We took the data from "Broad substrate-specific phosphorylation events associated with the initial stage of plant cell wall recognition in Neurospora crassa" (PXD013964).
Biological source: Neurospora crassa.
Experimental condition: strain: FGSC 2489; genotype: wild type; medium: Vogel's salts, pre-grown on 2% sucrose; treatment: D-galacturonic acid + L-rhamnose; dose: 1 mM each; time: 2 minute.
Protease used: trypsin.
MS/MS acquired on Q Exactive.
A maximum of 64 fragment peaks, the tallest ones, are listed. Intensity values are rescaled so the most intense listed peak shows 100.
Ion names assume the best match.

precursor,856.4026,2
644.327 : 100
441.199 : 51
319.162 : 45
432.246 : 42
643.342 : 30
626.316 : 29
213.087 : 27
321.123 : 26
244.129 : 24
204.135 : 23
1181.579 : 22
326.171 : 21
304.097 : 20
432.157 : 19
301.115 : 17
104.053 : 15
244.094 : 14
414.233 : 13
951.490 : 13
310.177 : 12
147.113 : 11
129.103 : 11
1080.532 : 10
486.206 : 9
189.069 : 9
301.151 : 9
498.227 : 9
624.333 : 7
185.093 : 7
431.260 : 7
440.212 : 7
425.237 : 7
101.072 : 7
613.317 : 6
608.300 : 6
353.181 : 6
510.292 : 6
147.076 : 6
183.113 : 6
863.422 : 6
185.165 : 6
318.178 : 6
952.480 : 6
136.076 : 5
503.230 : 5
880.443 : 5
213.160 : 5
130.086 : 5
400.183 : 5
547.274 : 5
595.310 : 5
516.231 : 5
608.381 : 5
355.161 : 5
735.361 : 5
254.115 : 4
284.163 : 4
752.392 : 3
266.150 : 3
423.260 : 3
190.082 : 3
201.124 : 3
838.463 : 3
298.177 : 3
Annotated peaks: 147.113 -> y(1), 310.177 -> y(2), 423.260 -> y(3), 510.292 -> y(4), 624.333 -> y(5), 752.392 -> y(6), 880.443 -> y(7), 951.490 -> y(8), 1080.532 -> y(9), 1181.579 -> y(10), 189.069 -> b(2), 304.097 -> b(3), 432.157 -> b(4), 129.103 -> y(1)-H2O, 130.086 -> y(1)-NH3, 735.361 -> y(6)-NH3, 863.422 -> y(7)-NH3, 301.115 -> int(GDQ), 400.183 -> int(GDQV), 101.072 -> imm Q, 104.053 -> imm M, 136.076 -> imm Y
Candidate sequences:
1) MGDQVTEAQQNSLYK	almost certain
Mods: none
Monoisotopic mass: 1710.7883 Da
Matched intensity: 26%
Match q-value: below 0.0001
Organism: Neurospora crassa
Precursor neutral mass: 1710.791 Da